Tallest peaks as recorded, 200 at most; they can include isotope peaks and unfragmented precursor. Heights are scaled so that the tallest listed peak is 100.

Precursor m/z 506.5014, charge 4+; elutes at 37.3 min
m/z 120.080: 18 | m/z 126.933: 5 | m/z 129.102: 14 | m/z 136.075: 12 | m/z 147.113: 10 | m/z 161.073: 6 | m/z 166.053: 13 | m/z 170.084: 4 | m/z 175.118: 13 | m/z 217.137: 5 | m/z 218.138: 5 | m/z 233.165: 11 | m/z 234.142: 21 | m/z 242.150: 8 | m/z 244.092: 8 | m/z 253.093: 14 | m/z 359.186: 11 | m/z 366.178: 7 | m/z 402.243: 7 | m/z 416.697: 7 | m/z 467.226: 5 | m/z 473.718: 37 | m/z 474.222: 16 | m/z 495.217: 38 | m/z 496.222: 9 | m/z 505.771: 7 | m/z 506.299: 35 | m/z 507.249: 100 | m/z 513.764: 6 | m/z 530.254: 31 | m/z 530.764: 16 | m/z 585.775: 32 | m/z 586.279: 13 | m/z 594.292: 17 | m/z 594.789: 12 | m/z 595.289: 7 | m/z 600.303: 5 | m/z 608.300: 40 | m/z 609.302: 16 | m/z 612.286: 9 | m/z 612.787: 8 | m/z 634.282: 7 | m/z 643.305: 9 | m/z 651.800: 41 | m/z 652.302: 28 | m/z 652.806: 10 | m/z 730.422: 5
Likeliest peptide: DHLELIDQLNDEQERR 99%
PTMs: none | Molecular formula: C83H135N27O32 | Calculated mass: 2021.9766 Da | Mass error: -0.1 ppm | Explained intensity: 58% | Organism: Caenorhabditis elegans | Observed mass: 2021.976 Da
Identified fragments:
- 175.118: y1
- 242.150: internal QL
- 244.092: internal DQ
- 253.093: b2
- 359.186: y5^2
- 366.178: b3
- 416.697: y6^2
- 467.226: a4
- 473.718: y7^2
- 474.222: y7^2 M+1
- 495.217: b4
- 496.222: b4 M+1
- 530.254: y8^2
- 530.764: b9-17^2
- 585.775: y9-17^2
- 586.279: y9-17^2 M+1
- 594.292: y9^2
- 594.789: y9^2 M+1
- 595.289: y9^2 M+2
- 608.300: b5
- 609.302: b5 M+1
- 651.800: y10^2
- 652.302: y10^2 M+1
- 652.806: y10^2 M+2

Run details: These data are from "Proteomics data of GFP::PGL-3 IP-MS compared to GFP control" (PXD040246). This one is from Caenorhabditis elegans. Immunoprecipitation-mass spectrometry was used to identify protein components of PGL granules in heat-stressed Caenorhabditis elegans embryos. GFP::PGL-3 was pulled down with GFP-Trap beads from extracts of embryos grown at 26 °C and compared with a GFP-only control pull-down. Sample details: material: embryos; treatment: heat stress (26 °C); extract: GFP-Trap immunoprecipitation. Proteins were subjected to digestion with trypsin. Fragmentation was carried out by HCD, with Orbitrap Exploris 480 as the instrument.